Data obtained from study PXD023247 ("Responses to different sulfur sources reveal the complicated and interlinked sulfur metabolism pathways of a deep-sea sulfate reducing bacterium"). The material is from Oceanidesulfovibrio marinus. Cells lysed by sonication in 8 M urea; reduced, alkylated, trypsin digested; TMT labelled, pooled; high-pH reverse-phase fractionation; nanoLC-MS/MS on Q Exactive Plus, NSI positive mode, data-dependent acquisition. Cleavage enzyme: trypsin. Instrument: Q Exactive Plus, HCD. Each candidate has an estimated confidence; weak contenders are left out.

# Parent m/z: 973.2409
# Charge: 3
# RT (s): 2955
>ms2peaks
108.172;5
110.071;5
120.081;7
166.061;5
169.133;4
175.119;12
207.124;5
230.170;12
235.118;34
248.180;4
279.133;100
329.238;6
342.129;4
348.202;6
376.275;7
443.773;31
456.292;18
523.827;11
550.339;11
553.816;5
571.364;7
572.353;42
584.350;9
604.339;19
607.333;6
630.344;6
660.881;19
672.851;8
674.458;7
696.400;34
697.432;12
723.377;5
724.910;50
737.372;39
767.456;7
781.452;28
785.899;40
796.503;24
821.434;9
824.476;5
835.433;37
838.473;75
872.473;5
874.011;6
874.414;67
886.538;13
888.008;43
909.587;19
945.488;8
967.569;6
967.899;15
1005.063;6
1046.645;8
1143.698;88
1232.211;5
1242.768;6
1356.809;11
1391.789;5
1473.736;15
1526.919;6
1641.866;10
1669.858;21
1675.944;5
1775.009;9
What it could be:
1. [TMT6plex]-SK[TMT6plex]PDGYTIAGINVPHIVLQPLAR: firm, 99%
Mods: a TMT 6/10/11-plex tag on the N-terminus and a TMT 6/10/11-plex tag on K2
Error: +1.8 ppm
Bonds covered: 17 of 22
From protein: Tripartite tricarboxylate transporter substrate binding protein (DQK91_02530, A0A6P1ZLY3)
Neutral mass: 2916.701 Da
Ions assigned: [(175.119, "y_1"), (456.292, "y_4"), (584.350, "y_5"), (697.432, "y_6"), (796.503, "y_7"), (909.587, "y_8"), (1046.645, "y_9"), (523.827, "y_9^2"), (1143.698, "y_10"), (572.353, "y_10^2"), (1242.768, "y_11"), (1356.809, "y_12"), (1526.919, "y_14"), (674.458, "b_2"), (886.538, "b_4"), (443.773, "b_4^2"), (553.816, "b_6^2"), (604.339, "b_7^2"), (660.881, "b_8^2"), (1391.789, "b_9"), (696.400, "b_9^2"), (724.910, "b_10^2"), (781.452, "b_11^2"), (1675.944, "b_12"), (838.473, "b_12^2"), (1775.009, "b_13"), (888.008, "b_13^2"), (1005.063, "b_15^2"), (967.569, "p-NH3^3"), (207.124, "int PH-CO"), (235.118, "int PH"), (348.202, "int PHI"), (110.071, "Imm-H"), (230.170, "intact tag"), (967.899, "p-NH3^3 isotope")]